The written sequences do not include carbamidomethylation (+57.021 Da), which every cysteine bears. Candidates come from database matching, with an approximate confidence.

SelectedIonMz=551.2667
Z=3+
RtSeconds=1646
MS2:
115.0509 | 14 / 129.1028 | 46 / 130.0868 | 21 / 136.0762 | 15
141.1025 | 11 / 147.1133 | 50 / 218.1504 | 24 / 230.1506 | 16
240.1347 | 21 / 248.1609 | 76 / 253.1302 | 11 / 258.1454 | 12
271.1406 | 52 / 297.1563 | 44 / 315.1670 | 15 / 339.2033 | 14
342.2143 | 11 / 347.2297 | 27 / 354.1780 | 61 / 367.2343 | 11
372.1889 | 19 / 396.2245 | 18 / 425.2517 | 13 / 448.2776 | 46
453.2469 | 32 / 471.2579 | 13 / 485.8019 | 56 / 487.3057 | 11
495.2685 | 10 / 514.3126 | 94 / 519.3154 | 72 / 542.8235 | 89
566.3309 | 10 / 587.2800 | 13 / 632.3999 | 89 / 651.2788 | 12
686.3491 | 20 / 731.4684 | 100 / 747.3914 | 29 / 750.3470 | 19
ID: VK(gg)EGM(ox)NIVEAM(ox)ER
Certainty: 70%
Other possibilities: KIIEDCSNSEETVK (prob. 10%)
Marked peaks, taking the likeliest candidate: {"342.2143": "b2", "453.2469": "b3-H2O", "471.2579": "b3", "587.2800": "y5-CH4SO", "651.2788": "y5", "686.3491": "y6-CH4SO", "750.3470": "y6"}

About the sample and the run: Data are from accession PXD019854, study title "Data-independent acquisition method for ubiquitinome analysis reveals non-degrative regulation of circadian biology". The specimen is from Homo sapiens. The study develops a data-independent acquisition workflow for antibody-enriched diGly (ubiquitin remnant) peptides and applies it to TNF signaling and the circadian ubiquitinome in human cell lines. Recorded for this sample: strain: U2OS; material: cells; treatment: MG132 (proteasome inhibitor); dose: 10 µM; time: 4 h; medium: DMEM with 10% fetal bovine serum; extract: diGly (K-ε-GG) antibody enrichment; fraction: pool P1. Protease: trypsin. Spectra were acquired by HCD fragmentation; the instrument was Q Exactive.